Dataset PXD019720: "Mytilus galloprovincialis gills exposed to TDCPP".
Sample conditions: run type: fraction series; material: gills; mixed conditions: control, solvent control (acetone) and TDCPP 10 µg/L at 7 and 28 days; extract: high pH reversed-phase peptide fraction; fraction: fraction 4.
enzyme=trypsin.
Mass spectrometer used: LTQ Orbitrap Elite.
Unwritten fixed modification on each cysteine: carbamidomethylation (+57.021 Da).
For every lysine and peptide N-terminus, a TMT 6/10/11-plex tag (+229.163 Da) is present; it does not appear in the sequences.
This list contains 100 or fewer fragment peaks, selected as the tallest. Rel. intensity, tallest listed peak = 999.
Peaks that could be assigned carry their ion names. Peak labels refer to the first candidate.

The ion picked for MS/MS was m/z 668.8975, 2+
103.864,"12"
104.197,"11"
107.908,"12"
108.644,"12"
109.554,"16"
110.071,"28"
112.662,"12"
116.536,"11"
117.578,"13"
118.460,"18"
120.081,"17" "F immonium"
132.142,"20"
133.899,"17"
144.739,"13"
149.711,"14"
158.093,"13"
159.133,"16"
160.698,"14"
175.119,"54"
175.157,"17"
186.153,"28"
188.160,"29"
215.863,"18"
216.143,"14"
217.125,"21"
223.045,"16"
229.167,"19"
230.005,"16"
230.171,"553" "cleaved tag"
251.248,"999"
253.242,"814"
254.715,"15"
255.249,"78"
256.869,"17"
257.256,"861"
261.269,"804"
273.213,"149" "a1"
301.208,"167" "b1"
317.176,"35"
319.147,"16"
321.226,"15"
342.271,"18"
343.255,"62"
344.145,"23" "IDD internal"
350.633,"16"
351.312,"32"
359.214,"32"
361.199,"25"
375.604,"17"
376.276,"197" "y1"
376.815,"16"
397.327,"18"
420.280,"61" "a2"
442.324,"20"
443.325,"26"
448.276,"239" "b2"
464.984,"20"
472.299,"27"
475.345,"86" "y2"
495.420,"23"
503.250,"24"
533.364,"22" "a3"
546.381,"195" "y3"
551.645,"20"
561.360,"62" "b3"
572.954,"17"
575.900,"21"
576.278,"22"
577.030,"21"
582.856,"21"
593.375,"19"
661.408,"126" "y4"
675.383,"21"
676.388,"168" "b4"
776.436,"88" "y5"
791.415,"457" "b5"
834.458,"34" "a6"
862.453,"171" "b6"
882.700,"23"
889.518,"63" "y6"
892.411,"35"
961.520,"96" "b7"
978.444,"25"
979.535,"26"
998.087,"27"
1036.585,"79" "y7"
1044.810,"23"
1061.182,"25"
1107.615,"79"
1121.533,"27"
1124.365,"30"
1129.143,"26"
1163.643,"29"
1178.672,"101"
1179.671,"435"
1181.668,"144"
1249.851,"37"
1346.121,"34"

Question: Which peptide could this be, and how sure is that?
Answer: AFIDDAVK
Assignment confidence: 0.99

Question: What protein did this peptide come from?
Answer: SCP domain-containing protein (MGAL_10B020302, A0A8B6CZB4), residues 169 to 176.

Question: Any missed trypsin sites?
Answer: No site was missed.